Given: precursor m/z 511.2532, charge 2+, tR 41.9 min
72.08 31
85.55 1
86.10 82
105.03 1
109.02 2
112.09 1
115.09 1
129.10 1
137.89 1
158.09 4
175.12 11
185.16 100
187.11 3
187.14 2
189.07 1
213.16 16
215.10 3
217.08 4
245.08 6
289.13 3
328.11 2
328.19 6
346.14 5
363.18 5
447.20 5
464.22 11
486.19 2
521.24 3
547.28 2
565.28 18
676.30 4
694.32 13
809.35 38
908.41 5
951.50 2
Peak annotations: y1+ +R = 175.12; y3+ +GM = 363.18; y4+ +T = 464.22; y5+ +T = 565.28; y6+ +E = 694.32; y7+ +D = 809.35; y8+ +V = 908.41; b2+ +LV = 213.16; b3+ +D = 328.19; y1-NH3+ = 158.09; y2-NH3+ = 289.13; y4-NH3+ = 447.20; a2+ = 185.16; internal VD-CO = 187.11; internal VD = 215.10; internal DE-CO = 217.08; internal DE = 245.08; immonium V = 72.08; immonium L/I = 86.10; immonium R-NH3 = 112.09
First choice: LVDETTGMR (99%)
Mods: none
Molecular formula: C41H72N12O16S
Monoisotopic mass: 1020.4910 Da
Intensity explained: 92%
Bond coverage: 7 of 8
Protein match: UTP--glucose-1-phosphate uridylyltransferase (galU, A0A0H2ZMV4)
Position in protein: 90-98
Stretches of unproven order: G7-M8

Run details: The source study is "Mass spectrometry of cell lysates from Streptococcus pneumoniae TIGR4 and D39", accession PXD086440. Species in the dataset: Streptococcus pneumoniae TIGR4 and Streptococcus pneumoniae D39. Sample conditions: strain: D39; genotype: wild type; material: cell lysate; extract: size-exclusion fractions 4-5, >10 kDa, SDS-PAGE band. Protein digestion was performed with trypsin. Setup: Q Exactive HF, HCD.